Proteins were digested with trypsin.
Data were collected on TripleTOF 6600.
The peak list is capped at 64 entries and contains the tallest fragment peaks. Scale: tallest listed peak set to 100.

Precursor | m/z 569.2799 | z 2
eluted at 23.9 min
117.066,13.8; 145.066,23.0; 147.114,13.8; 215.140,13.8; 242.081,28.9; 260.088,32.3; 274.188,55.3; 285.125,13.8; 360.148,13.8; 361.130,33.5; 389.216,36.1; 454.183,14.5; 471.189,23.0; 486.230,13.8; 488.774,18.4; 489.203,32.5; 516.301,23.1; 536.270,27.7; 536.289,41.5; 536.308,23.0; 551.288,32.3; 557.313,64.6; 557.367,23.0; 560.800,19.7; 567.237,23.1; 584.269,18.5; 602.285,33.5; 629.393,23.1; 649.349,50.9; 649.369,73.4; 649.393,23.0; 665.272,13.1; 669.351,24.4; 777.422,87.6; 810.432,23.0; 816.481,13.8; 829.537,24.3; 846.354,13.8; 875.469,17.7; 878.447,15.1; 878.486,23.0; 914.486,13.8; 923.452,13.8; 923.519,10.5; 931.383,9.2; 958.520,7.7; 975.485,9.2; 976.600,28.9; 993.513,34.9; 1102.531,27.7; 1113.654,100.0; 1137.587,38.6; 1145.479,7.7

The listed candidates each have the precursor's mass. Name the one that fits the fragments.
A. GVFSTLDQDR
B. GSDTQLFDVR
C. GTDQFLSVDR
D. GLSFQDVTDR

The peptide is GSDTQLFDVR (B). Count of matched b and y ions: 0 for A, 12 for B, 1 for C and 0 for D.

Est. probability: 99%
Labelled peaks: 117.066 -> a2, 145.066 -> b2, 242.081 -> b3-H2O, 260.088 -> b3, 274.188 -> y2, 361.130 -> b4, 389.216 -> y3, 471.189 -> b5-H2O, 489.203 -> b5, 536.289 -> y4, 584.269 -> b6-H2O, 602.285 -> b6, 649.369 -> y5, 777.422 -> y6, 846.354 -> b8-H2O, 878.486 -> y7, 975.485 -> y8-H2O, 993.513 -> y8